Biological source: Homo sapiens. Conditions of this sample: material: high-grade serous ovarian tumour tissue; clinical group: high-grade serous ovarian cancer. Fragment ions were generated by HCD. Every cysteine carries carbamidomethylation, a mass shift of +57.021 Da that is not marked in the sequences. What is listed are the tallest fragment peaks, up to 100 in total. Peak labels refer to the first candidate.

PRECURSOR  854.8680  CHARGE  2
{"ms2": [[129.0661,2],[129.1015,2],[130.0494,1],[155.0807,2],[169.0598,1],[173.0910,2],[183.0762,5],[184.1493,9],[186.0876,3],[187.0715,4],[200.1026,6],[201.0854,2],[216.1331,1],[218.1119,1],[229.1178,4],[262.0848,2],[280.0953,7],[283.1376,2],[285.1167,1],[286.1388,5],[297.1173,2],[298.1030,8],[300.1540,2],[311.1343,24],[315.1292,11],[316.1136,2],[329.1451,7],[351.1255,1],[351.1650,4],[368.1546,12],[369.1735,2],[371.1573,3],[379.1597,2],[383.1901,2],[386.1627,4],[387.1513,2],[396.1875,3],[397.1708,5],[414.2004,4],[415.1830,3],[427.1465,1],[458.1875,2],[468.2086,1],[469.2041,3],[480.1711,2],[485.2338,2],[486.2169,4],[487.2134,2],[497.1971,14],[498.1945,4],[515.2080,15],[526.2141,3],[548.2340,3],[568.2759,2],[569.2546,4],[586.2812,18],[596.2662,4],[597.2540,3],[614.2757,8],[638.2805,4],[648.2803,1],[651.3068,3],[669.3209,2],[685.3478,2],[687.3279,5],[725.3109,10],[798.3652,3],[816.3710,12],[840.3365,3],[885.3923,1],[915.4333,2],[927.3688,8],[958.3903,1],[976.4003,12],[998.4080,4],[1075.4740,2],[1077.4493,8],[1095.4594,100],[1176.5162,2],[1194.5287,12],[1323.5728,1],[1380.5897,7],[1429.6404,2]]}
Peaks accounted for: 280.0953 [y2+ +CT], 638.2805 [y5+ +KTE], 725.3109 [y6+ +S], 840.3365 [y7+ +D], 927.3688 [y8+ +S], 998.4080 [y9+ +A], 1095.4594 [y10+ +P], 548.2340 [y10++], 1194.5287 [y11+ +V], 1323.5728 [y12+ +E], 1380.5897 [y13+ +G], 201.0854 [b2+ +EA], 329.1451 [b3+ +Q], 386.1627 [b4+ +G], 515.2080 [b5+ +E], 614.2757 [b6+ +V], 1429.6404 [b14+], 262.0848 [y2-H2O+], 1077.4493 [y10-H2O+], 1176.5162 [y11-H2O+], 183.0762 [b2-H2O+], 311.1343 [b3-H2O+], 368.1546 [b4-H2O+], 497.1971 [b5-H2O+], 596.2662 [b6-H2O+], 597.2540 [b6-NH3+], 173.0910 [a2+], 487.2134 [a5+], 586.2812 [a6+], 169.0598 [int. GE-H2O], 186.0876 [int. QG], 187.0715 [int. GE], 200.1026 [int. AQ], 216.1331 [int. SK], 229.1178 [int. EV], 286.1388 [int. GEV], 297.1173 [int. QGE-H2O], 315.1292 [int. QGE], 371.1573 [int. PASD], 383.1901 [int. GEVP], 414.2004 [int. QGEV], 458.1875 [int. PASDS]
Shortlist: {"EAQGEVPASDSKTECT": "99%"}
Modifications: only the fixed ones; Molecular formula: C67H109N19O31S; Calculated monoisotopic mass: 1707.7258 Da; Precursor error: -2.5 ppm; Explained intensity: 73%; Bond coverage: 11 of 15; Species: Homo sapiens; Order taken from the database: E1-A2, K12-E14, C15-T16